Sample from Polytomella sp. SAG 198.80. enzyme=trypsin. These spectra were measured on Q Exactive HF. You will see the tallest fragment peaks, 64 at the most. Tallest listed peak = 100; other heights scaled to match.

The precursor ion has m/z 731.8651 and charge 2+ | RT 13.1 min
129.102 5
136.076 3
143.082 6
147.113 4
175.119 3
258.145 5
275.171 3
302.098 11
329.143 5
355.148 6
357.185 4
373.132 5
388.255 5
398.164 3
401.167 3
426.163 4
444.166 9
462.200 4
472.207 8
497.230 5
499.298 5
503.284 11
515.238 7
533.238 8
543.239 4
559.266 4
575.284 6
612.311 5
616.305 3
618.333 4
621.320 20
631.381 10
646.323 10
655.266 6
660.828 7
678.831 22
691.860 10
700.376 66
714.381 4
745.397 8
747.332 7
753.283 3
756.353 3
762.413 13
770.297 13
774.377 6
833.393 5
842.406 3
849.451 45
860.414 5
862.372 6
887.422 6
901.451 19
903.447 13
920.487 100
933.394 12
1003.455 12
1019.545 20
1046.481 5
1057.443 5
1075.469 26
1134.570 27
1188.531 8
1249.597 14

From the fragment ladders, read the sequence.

Precursor m/z 731.8651, charge 2+, neutral mass 1461.716 Da.

y series | from C-terminus | start H2O + H+ (19.018):
y1 147.113: +128.095 = K
y2 275.171: +128.058 = Q
y3 388.255: +113.084 = L/I
y4 503.284: +115.029 = D
y5 631.381: +128.097 = K
y6 762.413: +131.032 = M
y7 849.451: +87.038 = S
y8 920.487: +71.036 = A
y9 1019.545: +99.058 = V
y10 1134.570: +115.025 = D
y11 1249.597: +115.027 = D
From the final y ion to the full peptide (MH+): 213.13 = a gap, perhaps G + R, or N + V

b series, N-terminal end first, starting from the mass of a proton (1.007):
b2 143.082: +142.075 = a mass that would fit A + A
b 329.143: +186.061 = a gap, perhaps W, or A + D, or E + G
b 444.166: +115.023 = D
b 543.239: +99.073 = V
b 1075.469: +532.230 = an unread stretch
Last b ion to MH+ minus water: 369.24 = an unread stretch

From b 143.082, y 1249.597 and the neutral mass: 71.05 = A

These singly charged ions give only part of the sequence: (142.075 Da)ADDVASMKDLQK. L is written for L/I.

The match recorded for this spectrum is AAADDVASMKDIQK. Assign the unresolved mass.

- AA: calculated 142.074, observed 142.075
The whole peptide comes to 1461.713 Da, against 1461.716 measured.

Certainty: 99%
Assigned peaks: 920.487 y8 | 849.451 y7 | 1134.570 y10 | 1075.469 b11 | 1019.545 y9 | 1249.597 y11 | 762.413 y6 | 903.447 y8-NH3 | 302.098 internal ADD | 503.284 y4 | 631.381 y5 | 444.166 b5 | 745.397 y6-NH3 | 472.207 b10-NH3^2 | 660.828 y12^2 | 143.082 b2 | 373.132 internal AADD | 1057.443 b11-H2O | 129.102 y1-H2O | 388.255 y3 | 329.143 b4 | 258.145 y2-NH3 | 543.239 b6 | 426.163 b5-H2O | 462.200 internal SMKD | 147.113 y1 | 401.167 internal ADDV | 616.305 y11-H2O^2 | 275.171 y2